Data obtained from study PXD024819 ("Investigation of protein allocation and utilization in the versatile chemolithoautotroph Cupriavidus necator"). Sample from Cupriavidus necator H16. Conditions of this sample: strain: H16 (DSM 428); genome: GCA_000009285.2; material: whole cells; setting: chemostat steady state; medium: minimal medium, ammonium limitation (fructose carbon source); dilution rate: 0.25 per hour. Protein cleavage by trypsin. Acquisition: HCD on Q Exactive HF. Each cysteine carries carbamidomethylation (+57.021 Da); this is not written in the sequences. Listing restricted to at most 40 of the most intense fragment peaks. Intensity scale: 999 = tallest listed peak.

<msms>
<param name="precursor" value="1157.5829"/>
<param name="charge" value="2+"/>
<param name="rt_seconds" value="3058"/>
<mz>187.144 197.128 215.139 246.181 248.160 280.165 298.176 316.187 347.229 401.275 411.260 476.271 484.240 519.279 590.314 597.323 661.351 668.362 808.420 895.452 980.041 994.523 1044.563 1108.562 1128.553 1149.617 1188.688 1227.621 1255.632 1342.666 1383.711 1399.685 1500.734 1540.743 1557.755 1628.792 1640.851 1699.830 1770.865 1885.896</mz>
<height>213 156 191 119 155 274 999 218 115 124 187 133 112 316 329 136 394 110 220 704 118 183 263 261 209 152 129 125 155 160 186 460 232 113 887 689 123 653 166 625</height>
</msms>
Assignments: 298.176 [b3-H2O] | 1557.755 [y16] | 895.452 [y9] | 1628.792 [y17] | 1699.830 [y18] | 1885.896 [y20] | 1399.685 [y14] | 661.351 [y7] | 590.314 [y6] | 519.279 [y5] | 1108.562 [y11] | 1500.734 [y15] | 808.420 [y8] | 316.187 [b3] | 187.144 [a2] | 215.139 [b2] | 411.260 [b4-H2O] | 994.523 [y10] | 1770.865 [y19] | 1342.666 [y13] | 197.128 [b2-H2O] | 248.160 [y2] | 1255.632 [y12] | 597.323 [b6-H2O] | 347.229 [y3] | 668.362 [b7-H2O]
Putative peptide: ITTIN(+0.98)AAAGTGSFNVSFAAGDVTK - 99%
Chemical formula: C101H160N26O36 | Calculated mass: 2313.1489 Da | Precursor error: +1.0 ppm | Cleavages seen: 20 of 23 | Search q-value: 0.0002 | From protein: Flagellin (fliC, Q0JYN2) | Location: 186-209 | Taxon: Cupriavidus necator | Residues whose order the peaks leave open: I1-T2, G20-D21, T23-K24